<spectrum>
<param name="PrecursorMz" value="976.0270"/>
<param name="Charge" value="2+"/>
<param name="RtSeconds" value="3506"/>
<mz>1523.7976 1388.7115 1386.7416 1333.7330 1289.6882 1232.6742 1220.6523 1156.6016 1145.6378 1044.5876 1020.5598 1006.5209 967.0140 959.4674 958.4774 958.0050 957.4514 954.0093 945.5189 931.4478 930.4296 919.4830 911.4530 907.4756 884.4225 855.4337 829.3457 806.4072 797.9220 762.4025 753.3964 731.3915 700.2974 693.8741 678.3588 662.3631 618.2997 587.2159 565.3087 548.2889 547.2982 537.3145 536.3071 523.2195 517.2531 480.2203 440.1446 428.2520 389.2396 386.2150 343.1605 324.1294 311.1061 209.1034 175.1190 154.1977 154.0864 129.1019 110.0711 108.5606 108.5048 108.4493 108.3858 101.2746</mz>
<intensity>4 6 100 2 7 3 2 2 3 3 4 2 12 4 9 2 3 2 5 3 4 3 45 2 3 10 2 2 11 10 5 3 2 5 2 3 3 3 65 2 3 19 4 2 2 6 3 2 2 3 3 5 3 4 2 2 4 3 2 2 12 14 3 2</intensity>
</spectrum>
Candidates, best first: {"LKDAHPGSTVTILTMGPGR": "confident, 99%"}
Formula: C84H143N25O26S; Theoretical neutral mass: 1950.0357 Da; Observed mass: 1950.039 Da
Ions assigned: imm. H = 110.0711; y1 = 175.1190; internal AH = 209.1034; internal DAH = 324.1294; internal PGST = 343.1605; y4 = 386.2150; b4 = 428.2520; y5 = 517.2531; a5 = 537.3145; b5-H2O = 547.2982; b5-NH3 = 548.2889; b5 = 565.3087; y6 = 618.2997; b6 = 662.3631; y14++ = 693.8741; y7 = 731.3915; y15-H2O++ = 753.3964; y15++ = 762.4025; y16++ = 797.9220; b8 = 806.4072; y17++ = 855.4337; y18++ = 919.4830; y9 = 945.5189; precursor-H2O++ = 967.0140; b10 = 1006.5209; y10 = 1044.5876; y11 = 1145.6378; b12 = 1220.6523; y12 = 1232.6742; y13 = 1289.6882; b13 = 1333.7330; y14 = 1386.7416; y15 = 1523.7976

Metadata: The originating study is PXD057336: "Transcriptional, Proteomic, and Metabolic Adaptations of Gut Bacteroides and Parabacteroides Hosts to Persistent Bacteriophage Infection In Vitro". Digestion: trypsin. Spectra from Orbitrap Exploris 480, fragmentation method HCD.